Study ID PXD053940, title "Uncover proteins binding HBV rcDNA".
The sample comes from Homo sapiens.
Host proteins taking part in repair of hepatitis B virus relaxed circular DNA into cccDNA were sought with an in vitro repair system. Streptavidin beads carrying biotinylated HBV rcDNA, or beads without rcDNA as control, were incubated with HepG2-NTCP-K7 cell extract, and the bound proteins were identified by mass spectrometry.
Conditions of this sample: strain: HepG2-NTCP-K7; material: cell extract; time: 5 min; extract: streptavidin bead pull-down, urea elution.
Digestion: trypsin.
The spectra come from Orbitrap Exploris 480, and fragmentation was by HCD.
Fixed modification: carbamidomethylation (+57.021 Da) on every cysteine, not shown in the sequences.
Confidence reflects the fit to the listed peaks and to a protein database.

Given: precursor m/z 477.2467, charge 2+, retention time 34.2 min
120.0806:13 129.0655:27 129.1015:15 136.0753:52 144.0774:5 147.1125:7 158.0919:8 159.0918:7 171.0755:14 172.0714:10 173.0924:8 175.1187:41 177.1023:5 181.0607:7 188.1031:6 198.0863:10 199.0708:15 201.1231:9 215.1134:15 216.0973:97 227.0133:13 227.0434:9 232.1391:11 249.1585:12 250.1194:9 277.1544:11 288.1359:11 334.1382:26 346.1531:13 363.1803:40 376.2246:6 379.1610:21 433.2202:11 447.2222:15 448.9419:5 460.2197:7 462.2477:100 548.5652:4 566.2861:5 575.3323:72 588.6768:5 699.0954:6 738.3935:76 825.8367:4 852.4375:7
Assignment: TNYLVMGR
Confidence: 99%
Modified residues: none | Formula: C41H68N12O12S | Precursor mass error: -1.2 ppm | Explained intensity: 71% | Bond coverage: 7 of 7 | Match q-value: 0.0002 | Protein match: Replication factor C subunit 1 (RFC1, P35251) | Location: 445-452 | Taxon: Homo sapiens | Neutral mass: 952.479 Da | Order not fixed by the main ion series: none
Fragment matches: imm. Y at 136.08; y_1-NH3 at 158.09; y_1 at 175.12; a_2 at 188.10; b_2-H2O at 198.09; b_2-NH3 at 199.07; y_2-NH3 at 215.11; b_2 at 216.10; y_2 at 232.14; int YL-CO at 249.16; int YL at 277.15; int VMG at 288.14; y_3-NH3 at 346.15; y_3 at 363.18; int YLV at 376.22; b_3 at 379.16; y_4 at 462.25; y_5 at 575.33; y_6 at 738.39; y_7 at 852.44